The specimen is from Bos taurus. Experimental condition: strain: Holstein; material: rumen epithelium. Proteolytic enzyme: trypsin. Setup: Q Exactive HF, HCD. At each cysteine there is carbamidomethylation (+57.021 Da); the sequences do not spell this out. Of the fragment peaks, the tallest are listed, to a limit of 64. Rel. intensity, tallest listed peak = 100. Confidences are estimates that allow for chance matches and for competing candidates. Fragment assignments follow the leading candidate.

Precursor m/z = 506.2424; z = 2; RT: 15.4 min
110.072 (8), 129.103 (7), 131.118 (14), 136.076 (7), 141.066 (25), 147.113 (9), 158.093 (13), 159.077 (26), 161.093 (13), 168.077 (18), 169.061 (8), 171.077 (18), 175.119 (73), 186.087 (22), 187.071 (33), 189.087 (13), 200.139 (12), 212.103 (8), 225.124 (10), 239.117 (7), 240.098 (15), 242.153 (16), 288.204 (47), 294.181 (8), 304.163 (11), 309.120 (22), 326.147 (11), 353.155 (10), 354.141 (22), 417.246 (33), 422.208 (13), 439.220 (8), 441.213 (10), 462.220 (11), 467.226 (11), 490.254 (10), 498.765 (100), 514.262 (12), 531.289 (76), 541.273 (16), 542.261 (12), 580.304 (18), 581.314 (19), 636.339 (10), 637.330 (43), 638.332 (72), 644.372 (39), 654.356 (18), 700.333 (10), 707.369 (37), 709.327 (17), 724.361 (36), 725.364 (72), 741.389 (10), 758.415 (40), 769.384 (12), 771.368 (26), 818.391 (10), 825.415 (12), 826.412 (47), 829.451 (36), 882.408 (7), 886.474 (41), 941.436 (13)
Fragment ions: 175.119 is y1 +R, 304.163 is y2 +E, 417.246 is y3 +L, 580.304 is y4 +Y, 637.330 is y5 +G, 724.361 is y6 +S, 825.415 is y7 +T, 187.071 is b2 +AD, 158.093 is y1-NH3, 169.061 is b2-H2O, 159.077 is a2, 136.076 is imm(Y)
Ranked matches:
1. ADTSGYLER [0.99]
PTMs: none
Precursor mass error: +3.3 ppm
Explained intensity: 22%
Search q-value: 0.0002
Measured neutral mass: 1010.470 Da